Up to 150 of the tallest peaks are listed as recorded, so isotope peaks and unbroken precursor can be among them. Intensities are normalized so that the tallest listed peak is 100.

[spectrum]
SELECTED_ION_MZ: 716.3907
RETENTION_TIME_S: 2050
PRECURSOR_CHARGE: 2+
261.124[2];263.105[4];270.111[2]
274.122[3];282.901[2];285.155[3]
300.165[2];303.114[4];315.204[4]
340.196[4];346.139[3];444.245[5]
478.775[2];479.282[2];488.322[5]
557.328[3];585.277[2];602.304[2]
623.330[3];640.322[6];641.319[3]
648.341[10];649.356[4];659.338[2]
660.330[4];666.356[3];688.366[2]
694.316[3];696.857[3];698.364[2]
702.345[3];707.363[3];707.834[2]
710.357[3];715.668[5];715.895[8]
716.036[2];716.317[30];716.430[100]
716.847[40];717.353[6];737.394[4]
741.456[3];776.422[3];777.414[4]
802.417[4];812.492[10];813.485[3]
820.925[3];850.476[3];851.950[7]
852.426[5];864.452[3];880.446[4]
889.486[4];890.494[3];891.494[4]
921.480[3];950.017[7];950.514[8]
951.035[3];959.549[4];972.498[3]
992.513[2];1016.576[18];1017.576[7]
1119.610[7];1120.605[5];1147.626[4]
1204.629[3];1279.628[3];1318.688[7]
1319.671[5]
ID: IGGGMGFAALIEAPK
Estimated probability: 0.99
Formula: C65H106N16O18S
Bond coverage: 10 of 14
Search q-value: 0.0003
From protein: acetyl-CoA C-acyltransferase (MXAN_5135, Q1D234)
Location: 385-399
Taxon: Myxococcus xanthus
Neutral mass: 1430.767 Da
Order not fixed by the main ion series: A9-L10, A13-K15
Peak assignments: [(285.155, "b4"), (303.114, "internal-GGGM"), (315.204, "y3"), (444.245, "y4"), (557.328, "y5"), (741.456, "y7"), (812.492, "y8"), (959.549, "y9"), (1016.576, "y10"), (1017.576, "y10 isotope"), (1147.626, "y11"), (1204.629, "y12"), (1318.688, "y14")]

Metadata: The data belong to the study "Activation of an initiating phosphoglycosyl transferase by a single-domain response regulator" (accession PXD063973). Biological source: Myxococcus xanthus DK 1622. Experimental condition: strain: DK1622 background; material: cells. Cleavage enzyme: trypsin. Fragmentation was carried out by HCD, with Orbitrap Exploris 480 as the instrument.